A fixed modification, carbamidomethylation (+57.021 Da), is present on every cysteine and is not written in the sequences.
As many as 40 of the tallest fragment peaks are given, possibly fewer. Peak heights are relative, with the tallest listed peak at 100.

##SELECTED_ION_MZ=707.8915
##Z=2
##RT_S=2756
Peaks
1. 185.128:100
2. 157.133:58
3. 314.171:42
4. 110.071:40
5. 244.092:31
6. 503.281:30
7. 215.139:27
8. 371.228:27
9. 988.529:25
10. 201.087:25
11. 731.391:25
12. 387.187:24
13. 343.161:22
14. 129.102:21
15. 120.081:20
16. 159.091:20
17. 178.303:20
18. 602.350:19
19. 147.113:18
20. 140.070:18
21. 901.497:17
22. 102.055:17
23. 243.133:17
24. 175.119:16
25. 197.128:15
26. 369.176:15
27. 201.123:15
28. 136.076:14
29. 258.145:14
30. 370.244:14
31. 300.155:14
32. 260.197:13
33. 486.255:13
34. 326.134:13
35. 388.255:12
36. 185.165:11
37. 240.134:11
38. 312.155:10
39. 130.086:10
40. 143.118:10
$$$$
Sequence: LAELSGIEVDQIK
Est. probability: 0.99
Modified residues: none | Matched intensity: 75% | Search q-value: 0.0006 | Precursor neutral mass: 1413.768 Da | Order taken from the database: L1-A2, G6-I7
Ions assigned: 102.055 -> imm E, 129.102 -> y1-18, 130.086 -> y1-17, 147.113 -> y1, 157.133 -> a2, 185.128 -> b2, 201.087 -> internal-AE, 201.123 -> internal-LS, 215.139 -> internal-EL-28, 240.134 -> internal-LSG-18, 243.133 -> internal-EL, 244.092 -> internal-DQ, 258.145 -> internal-LSG, 260.197 -> y2, 300.155 -> internal-GIE, 314.171 -> b3, 343.161 -> internal-VDQ, 370.244 -> y3-18, 371.228 -> y3-17, 387.187 -> internal-ELSG, 388.255 -> y3, 486.255 -> y4-17, 503.281 -> y4, 602.350 -> y5, 731.391 -> y6, 901.497 -> y8, 988.529 -> y9

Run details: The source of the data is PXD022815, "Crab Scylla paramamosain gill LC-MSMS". Source species: Scylla paramamosain. Enzyme used for proteolysis: trypsin. Spectra were acquired by HCD fragmentation; the instrument was Orbitrap Fusion Lumos.